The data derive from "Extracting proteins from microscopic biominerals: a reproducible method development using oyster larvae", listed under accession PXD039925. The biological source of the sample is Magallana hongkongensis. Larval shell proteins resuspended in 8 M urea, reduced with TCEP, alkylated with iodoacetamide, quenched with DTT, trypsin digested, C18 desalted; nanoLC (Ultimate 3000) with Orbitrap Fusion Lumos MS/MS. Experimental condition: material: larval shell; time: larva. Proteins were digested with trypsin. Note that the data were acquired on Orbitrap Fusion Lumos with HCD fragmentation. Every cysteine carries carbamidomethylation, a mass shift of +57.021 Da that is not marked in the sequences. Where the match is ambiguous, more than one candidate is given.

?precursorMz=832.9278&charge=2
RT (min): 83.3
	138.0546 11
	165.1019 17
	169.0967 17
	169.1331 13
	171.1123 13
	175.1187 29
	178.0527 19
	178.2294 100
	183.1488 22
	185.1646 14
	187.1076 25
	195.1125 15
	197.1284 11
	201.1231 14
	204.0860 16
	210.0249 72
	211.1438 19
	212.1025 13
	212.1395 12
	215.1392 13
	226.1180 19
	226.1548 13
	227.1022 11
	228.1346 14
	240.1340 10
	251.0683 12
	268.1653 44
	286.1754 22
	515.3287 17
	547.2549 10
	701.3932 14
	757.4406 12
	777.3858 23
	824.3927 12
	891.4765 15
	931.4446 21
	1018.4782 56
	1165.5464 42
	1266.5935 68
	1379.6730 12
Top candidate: VSVITFSDDADLNIR (secure)
PTMs: none | Calculated monoisotopic mass: 1663.8417 Da | Precursor mass error: -0.4 ppm | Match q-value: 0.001 | Measured neutral mass: 1663.841 Da
Peak identities:
	138.0546 11 <none>
	165.1019 17 <none>
	169.0967 17 <b2-18>
	169.1331 13 <none>
	171.1123 13 <none>
	175.1187 29 <y1>
	178.0527 19 <none>
	178.2294 100 <none>
	183.1488 22 <none>
	185.1646 14 <none>
	187.1076 25 <b2>
	195.1125 15 <none>
	197.1284 11 <IT-18 internal>
	201.1231 14 <none>
	204.0860 16 <none>
	210.0249 72 <none>
	211.1438 19 <none>
	212.1025 13 <none>
	212.1395 12 <none>
	215.1392 13 <IT internal>
	226.1180 19 <none>
	226.1548 13 <none>
	227.1022 11 <none>
	228.1346 14 <LN internal>
	240.1340 10 <none>
	251.0683 12 <none>
	268.1653 44 <b3-18>
	286.1754 22 <b3>
	515.3287 17 <y4>
	547.2549 10 <none>
	701.3932 14 <y6>
	757.4406 12 <none>
	777.3858 23 <none>
	824.3927 12 <none>
	891.4765 15 <none>
	931.4446 21 <y8>
	1018.4782 56 <y9>
	1165.5464 42 <y10>
	1266.5935 68 <y11>
	1379.6730 12 <y12>